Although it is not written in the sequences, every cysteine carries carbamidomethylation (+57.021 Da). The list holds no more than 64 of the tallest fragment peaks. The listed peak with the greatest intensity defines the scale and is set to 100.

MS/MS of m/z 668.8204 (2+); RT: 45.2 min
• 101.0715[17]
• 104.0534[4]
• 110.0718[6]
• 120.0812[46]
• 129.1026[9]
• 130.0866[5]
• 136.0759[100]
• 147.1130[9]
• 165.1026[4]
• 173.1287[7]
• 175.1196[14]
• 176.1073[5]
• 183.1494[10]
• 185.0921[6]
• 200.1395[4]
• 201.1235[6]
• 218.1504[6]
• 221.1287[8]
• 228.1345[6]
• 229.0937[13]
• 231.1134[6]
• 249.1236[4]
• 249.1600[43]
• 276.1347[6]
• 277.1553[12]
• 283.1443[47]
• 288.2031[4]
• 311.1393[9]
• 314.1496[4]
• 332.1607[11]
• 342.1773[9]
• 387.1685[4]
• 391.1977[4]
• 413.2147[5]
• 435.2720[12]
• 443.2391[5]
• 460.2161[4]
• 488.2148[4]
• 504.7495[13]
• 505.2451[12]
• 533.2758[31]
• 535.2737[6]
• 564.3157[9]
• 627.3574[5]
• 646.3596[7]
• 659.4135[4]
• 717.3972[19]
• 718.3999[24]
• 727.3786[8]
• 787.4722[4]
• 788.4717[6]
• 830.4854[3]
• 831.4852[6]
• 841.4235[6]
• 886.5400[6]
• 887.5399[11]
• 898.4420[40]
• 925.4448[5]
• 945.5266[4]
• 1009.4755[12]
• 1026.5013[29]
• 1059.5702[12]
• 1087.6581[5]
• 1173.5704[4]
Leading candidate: YFQGNYEFLR (prob. 99%)
Calculated monoisotopic mass: 1335.6248 Da
Intensity explained: 50%
From protein: Multifunctional fusion protein (trpCF, A0A6L9JM73)
Position in protein: 93-102
Organism: Photorhabdus laumondii
Peak assignments:
mz,ion
136.0759,imm. Y
283.1443,a2
120.0812,imm. F
898.4420,y7
1026.5013,y8
101.0715,imm. Q
175.1196,y1
504.7495,y8-H2O(2+)
1009.4755,y8-NH3
505.2451,y8-NH3(2+)
435.2720,y3
311.1393,b2
564.3157,y4
727.3786,y5
841.4235,y6
276.1347,FQ internal
288.2031,y2
1173.5704,y9

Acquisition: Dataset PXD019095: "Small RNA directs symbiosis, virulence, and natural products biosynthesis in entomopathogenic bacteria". The sample comes from Photorhabdus laumondii. Protease used: trypsin. Mass spectrometer used: Q Exactive.